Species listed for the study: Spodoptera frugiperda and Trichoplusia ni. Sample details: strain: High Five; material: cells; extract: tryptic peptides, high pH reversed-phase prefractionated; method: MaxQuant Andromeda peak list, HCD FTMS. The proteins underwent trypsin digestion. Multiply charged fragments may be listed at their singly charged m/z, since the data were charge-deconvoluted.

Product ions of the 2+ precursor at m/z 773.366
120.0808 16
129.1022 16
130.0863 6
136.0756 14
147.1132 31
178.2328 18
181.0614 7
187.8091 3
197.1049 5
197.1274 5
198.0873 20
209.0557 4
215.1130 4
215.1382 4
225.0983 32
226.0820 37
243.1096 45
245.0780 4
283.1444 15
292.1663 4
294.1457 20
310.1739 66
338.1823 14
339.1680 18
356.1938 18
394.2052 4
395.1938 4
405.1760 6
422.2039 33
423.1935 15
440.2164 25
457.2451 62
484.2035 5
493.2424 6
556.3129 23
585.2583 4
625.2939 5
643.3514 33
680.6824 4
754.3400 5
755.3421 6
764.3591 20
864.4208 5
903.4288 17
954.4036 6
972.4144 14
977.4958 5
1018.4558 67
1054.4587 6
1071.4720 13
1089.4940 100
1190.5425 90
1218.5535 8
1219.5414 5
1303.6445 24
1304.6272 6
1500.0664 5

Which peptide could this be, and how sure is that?
* QNLTADEMSVFYK (confidence 99%)

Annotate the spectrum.
- b10, 1089.49
- y10, 1190.54
- y8, 1018.46
- y2, 310.17
- b4, 457.25
- b2, 243.11
- b2-17, 226.08
- y5, 643.35
- b2-18, 225.10
- y1, 147.11
- b4-17, 440.22
- y11, 1303.64
- y4, 556.31
- prec-18^2, 764.36
- b3, 356.19
- b3-17, 339.17
- y7, 903.43
- y1-18, 129.10
- imm F, 120.08
- b9-18, 972.41
- imm Y, 136.08
- b3-18, 338.18
- b10-18, 1071.47
- b11-18, 1218.55
- y1-17, 130.09
- b6-18, 625.29
- b7-18, 754.34
- internal LT-18, 197.13
- b11-17, 1219.54
- y2-18, 292.17
- internal DE, 245.08
- a2, 215.11
- internal LT, 215.14